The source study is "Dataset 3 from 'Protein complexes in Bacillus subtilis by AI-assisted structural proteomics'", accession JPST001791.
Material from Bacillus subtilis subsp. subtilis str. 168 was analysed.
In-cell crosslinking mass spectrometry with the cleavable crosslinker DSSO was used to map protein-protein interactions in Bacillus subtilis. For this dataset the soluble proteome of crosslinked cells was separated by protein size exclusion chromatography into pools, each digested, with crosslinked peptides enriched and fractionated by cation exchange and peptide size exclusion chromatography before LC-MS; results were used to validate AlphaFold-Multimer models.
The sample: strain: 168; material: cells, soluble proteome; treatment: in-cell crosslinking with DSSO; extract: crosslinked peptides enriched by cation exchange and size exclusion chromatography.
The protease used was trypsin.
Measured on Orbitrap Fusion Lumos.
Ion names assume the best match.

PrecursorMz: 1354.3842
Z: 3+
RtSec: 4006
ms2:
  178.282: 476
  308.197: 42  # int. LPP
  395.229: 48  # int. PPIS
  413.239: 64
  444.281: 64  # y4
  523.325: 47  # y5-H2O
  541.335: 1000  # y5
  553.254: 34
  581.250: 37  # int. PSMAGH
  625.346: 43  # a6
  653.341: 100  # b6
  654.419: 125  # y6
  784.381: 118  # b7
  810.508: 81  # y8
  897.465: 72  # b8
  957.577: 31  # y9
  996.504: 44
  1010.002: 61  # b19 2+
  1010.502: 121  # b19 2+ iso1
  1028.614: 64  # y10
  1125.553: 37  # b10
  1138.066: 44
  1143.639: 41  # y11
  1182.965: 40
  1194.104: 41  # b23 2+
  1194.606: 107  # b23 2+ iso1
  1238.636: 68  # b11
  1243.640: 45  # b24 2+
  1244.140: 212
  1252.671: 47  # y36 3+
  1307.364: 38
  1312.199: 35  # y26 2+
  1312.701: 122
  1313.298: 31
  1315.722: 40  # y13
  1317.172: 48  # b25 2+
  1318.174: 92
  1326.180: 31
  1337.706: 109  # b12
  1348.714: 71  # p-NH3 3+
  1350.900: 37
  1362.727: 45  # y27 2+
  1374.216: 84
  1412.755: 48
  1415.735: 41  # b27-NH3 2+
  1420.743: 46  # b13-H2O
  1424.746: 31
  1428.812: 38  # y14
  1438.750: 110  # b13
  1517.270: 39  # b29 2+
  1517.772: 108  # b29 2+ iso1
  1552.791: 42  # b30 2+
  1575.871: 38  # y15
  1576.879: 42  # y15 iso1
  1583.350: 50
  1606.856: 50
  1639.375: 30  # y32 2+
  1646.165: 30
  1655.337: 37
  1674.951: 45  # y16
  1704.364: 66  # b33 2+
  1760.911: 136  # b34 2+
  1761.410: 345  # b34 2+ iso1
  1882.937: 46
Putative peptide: AAYPIHMINNIVTPSMAGHPSAIVFLTADAFGVLPPISK, 99%
Precursor mass error: -0.3 ppm
Bond coverage: 20 of 38
Taxon: Bacillus subtilis
Observed mass: 4060.131 Da
Order taken from the database: A1-Y3, P4-H6, P14-H19, P20-I23, T27-A28, G32-V33, P36-K39